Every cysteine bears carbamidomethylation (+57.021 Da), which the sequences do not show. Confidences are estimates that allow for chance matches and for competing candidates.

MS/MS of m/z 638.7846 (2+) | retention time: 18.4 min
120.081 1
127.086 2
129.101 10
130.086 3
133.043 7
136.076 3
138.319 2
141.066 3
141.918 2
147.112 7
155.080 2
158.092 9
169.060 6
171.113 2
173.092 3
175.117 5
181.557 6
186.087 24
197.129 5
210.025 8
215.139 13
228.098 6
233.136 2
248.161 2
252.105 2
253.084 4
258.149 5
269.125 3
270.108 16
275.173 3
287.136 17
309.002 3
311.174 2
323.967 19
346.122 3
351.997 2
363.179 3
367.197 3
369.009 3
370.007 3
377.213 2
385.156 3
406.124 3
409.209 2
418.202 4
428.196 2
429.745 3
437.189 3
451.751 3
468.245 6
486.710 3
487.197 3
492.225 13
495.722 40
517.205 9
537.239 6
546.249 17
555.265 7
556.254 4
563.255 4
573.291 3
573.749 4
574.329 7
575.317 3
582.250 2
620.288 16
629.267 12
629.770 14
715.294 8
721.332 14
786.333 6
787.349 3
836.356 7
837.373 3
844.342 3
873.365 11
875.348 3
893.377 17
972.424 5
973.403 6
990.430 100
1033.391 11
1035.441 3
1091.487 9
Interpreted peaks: y1 147.112, y2 275.173, y4 492.225, y5 563.255, y6 620.288, y7 721.332, y8 836.356, y9 893.377, y10 990.430, y10 2+ 495.722, y11 1091.487, y11 2+ 546.249, b2 186.087, b3 287.136, y1-H2O 129.101, y1-NH3 130.086, y2-NH3 258.149, y10-H2O 972.424, y10-NH3 973.403, y10-H2O 2+ 486.710, y10-NH3 2+ 487.197, y11-H2O 2+ 537.239, b2-NH3 169.060, b3-H2O 269.125, b3-NH3 270.108, a2 158.092, precursor-H2O 2+ 629.770, AT internal 173.092, C(cam) immonium 133.043
Shortlist:
1. NATPGDTGAGCQK (confidence 0.99)
Modifications: only the fixed ones
Chemical formula: C49H81N17O21S
Theoretical neutral mass: 1275.5514 Da
Error: +2.6 ppm
Intensity explained: 61%
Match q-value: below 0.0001
Source protein: Mucin-5AC (MUC5AC, P98088)
Residues: 813-825
Order not fixed by the main ion series: N1-A2, G10-C11
Likely also present: ELCSACHNER (2+), giving y1 175.117, y4 555.265, y5 715.294, y6 786.333, y7 873.365, y8 1033.391

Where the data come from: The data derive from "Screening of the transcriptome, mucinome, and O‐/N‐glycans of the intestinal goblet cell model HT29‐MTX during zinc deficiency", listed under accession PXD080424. Origin (species): Homo sapiens. Cleaved with trypsin. Instrument = Orbitrap Eclipse; fragmentation = HCD.